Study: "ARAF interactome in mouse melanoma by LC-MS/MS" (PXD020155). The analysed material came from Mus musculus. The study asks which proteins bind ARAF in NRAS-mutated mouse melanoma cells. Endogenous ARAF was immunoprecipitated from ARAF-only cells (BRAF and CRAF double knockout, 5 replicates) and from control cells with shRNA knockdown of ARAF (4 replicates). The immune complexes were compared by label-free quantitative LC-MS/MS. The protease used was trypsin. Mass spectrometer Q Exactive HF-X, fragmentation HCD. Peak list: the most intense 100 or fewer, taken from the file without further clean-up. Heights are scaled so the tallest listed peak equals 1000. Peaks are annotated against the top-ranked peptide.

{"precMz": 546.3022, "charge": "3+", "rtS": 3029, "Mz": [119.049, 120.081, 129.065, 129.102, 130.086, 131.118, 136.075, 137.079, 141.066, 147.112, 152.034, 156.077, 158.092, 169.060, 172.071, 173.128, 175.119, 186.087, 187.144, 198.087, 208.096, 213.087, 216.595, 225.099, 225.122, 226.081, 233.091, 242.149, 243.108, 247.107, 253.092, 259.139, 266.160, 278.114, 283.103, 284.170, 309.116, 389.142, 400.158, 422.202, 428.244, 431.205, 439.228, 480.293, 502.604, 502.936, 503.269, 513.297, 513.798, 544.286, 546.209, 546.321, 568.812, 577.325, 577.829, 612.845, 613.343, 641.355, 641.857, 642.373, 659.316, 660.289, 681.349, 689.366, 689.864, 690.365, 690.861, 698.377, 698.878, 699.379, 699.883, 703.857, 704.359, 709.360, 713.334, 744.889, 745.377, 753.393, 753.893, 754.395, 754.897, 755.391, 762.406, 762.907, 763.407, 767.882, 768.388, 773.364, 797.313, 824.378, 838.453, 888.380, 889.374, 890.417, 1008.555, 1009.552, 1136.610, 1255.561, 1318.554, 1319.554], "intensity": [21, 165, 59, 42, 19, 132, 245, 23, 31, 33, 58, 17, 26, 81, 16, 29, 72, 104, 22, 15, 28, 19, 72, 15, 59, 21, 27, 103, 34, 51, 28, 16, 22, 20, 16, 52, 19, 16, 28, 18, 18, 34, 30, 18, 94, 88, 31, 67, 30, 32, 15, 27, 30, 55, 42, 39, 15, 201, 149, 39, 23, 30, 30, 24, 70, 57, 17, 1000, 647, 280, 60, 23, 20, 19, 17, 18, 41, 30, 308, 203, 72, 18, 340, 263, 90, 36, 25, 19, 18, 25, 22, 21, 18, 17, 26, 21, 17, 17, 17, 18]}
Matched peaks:
m/z 175.119: y1
m/z 439.228: y3
m/z 428.244: y6^2
m/z 513.297: y8^2
m/z 577.325: y9^2
m/z 612.845: y10^2
m/z 641.355: y11^2
m/z 698.377: y12^2
m/z 762.406: y13^2
m/z 242.149: b2
m/z 158.092: y1-NH3
m/z 259.139: y2-NH3
m/z 422.202: y3-NH3
m/z 838.453: y6-NH3
m/z 1008.555: y8-NH3
m/z 1136.610: y9-NH3
m/z 568.812: y9-NH3^2
m/z 689.366: y12-H2O^2
m/z 689.864: y12-NH3^2
m/z 753.393: y13-H2O^2
m/z 753.893: y13-NH3^2
m/z 225.122: b2-NH3
m/z 129.065: GA internal
m/z 172.071: NG internal
m/z 186.087: QG internal
m/z 243.108: QN internal
m/z 120.081: F immonium
m/z 136.075: Y immonium
m/z 137.079: Y immonium iso1
m/z 513.798: y8^2 iso1
m/z 577.829: y9^2 iso1
m/z 613.343: y10^2 iso1
m/z 641.857: y11^2 iso1
m/z 690.365: y12-NH3^2 iso1
m/z 690.861: y12-NH3^2 iso2
m/z 698.878: y12^2 iso1
m/z 699.379: y12^2 iso2
m/z 699.883: y12^2 iso3
m/z 754.395: y13-NH3^2 iso1
m/z 754.897: y13-NH3^2 iso2
m/z 762.907: y13^2 iso1
m/z 763.407: y13^2 iso2
m/z 1009.552: y8-NH3 iso1
Top candidate: IQNGAQGIRFIYTR
Assignment confidence: confident
Modified residues: none; Precursor mass error: +0.2 ppm; Share of listed intensity explained: 74%; Bonds covered: 9 of 13; From protein: Heterogeneous nuclear ribonucleoprotein H (Hnrnph1, O35737); Residues: 36-49; Species: Mus musculus; Residues whose order the peaks leave open: G7-I8, R9-I11, Y12-T13